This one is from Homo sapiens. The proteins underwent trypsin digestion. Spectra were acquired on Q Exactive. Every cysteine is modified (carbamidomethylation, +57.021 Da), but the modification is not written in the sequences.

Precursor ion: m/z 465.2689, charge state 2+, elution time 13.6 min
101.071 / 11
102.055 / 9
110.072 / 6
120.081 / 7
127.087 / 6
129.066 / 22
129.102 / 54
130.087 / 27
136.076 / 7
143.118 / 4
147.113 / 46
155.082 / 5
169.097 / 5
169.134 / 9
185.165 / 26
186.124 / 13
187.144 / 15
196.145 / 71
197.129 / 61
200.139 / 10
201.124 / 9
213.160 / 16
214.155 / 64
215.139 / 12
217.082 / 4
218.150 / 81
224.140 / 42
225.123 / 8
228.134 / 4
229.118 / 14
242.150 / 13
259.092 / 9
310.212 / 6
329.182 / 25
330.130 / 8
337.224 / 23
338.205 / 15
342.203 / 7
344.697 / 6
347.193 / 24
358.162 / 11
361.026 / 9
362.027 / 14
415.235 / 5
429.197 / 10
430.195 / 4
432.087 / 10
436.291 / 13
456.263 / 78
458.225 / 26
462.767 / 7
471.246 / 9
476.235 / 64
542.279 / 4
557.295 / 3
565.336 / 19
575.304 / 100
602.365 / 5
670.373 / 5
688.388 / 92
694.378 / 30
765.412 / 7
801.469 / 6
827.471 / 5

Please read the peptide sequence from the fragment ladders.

A neutral mass of 928.523 Da follows from the precursor at m/z 465.2689 with charge 2+.

y series, C-terminal end first, starting from the mass of water plus a proton (19.018):
y1 147.113: +128.095 = K
y2 218.150: +71.037 = A
y3 347.193: +129.043 = E
y4 476.235: +129.042 = E
y5 575.304: +99.069 = V
y6 688.388: +113.084 = L/I
y7 801.469: +113.081 = L/I
Going from the last y ion to the whole peptide (MH+): 128.06 = Q

Record: peptide QIIVEEAK, matched; mass 928.523 Da, calculated. The masses do not tell L from I, so that choice is not read from the ladders.

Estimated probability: 99%
Assigned peaks:
a1: 101.07
imm. E: 102.06
y1-H2O: 129.10
y1-NH3: 130.09
y1: 147.11
internal IV-CO: 185.17
y2-H2O: 200.14
y2-NH3: 201.12
internal IV: 213.16
a2: 214.16
y2: 218.15
b2-H2O: 224.14
b2-NH3: 225.12
internal VE: 229.12
b2: 242.15
internal EE: 259.09
y3-H2O: 329.18
internal EEA: 330.13
b3-H2O: 337.22
b3-NH3: 338.21
internal IVE: 342.20
y6^2: 344.70
y3: 347.19
internal VEE: 358.16
internal VEEA: 429.20
b4-H2O: 436.29
parent-H2O^2: 456.26
y4-H2O: 458.23
internal IVEE: 471.25
y4: 476.24
y5-H2O: 557.30
b5-H2O: 565.34
y5: 575.30
y6-H2O: 670.37
y6: 688.39
b6-H2O: 694.38
b7-H2O: 765.41
y7: 801.47